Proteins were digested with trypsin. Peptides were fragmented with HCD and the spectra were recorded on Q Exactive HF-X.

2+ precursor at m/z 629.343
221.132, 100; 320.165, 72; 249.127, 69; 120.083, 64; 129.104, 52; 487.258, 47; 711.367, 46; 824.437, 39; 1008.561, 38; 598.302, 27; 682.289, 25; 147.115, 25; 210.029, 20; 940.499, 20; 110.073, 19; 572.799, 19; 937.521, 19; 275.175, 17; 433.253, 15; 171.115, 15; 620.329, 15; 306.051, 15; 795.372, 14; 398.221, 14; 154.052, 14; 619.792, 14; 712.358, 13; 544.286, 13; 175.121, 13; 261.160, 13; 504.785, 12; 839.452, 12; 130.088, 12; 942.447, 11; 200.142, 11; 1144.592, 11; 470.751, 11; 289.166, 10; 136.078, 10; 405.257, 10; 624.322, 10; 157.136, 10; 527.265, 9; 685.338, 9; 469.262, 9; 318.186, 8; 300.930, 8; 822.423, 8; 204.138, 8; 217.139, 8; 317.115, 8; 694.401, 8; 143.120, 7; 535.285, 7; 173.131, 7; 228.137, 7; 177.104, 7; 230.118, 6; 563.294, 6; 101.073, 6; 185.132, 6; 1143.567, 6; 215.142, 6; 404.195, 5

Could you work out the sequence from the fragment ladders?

The precursor ion at m/z 629.343 carries charge 2+, so its neutral mass is 1256.671 Da.

y ions read from the C-terminal end; the starting point is water plus a proton (19.018):
y1 147.115: +128.097 = K
y2 261.160: +114.045 = N
y3 398.221: +137.061 = H
y4 527.265: +129.044 = E
y5 598.302: +71.037 = A
y7 839.452: +241.150 = a gap (could be L/I + Q, in either order)
y8 940.499: +101.047 = T
y10 1144.592: +204.093 = a gap (could be F + G, in either order)
The gap from the last y ion to the whole peptide (MH+) is 113.09, which corresponds to L/I

b series, read from the N-terminus, starting from a proton (1.007):
b2 171.115: +170.108 = a gap (could be A + V, or G + L/I, in either order)
b3 318.186: +147.071 = F

The complement of y 1144.592 lies 57.02 from b 171.115: G

These singly charged ions give only part of the sequence: LGFT<241.150>AEHNK. Any L could be I.

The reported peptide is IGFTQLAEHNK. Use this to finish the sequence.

241.150: QL, 241.143 by calculation
Peptide mass: 1256.651 Da (calculated).

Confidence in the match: very strong
Annotation: 147.115 -> y1; 261.160 -> y2; 398.221 -> y3; 527.265 -> y4; 598.302 -> y5; 839.452 -> y7; 940.499 -> y8; 470.751 -> y8^2+; 544.286 -> y9^2+; 1144.592 -> y10; 572.799 -> y10^2+; 171.115 -> b2; 318.186 -> b3; 129.104 -> y1-H2O; 130.088 -> y1-NH3; 822.423 -> y7-NH3; 535.285 -> y9-H2O^2+; 143.120 -> a2; 101.073 -> immonium Q; 110.073 -> immonium H; 120.083 -> immonium F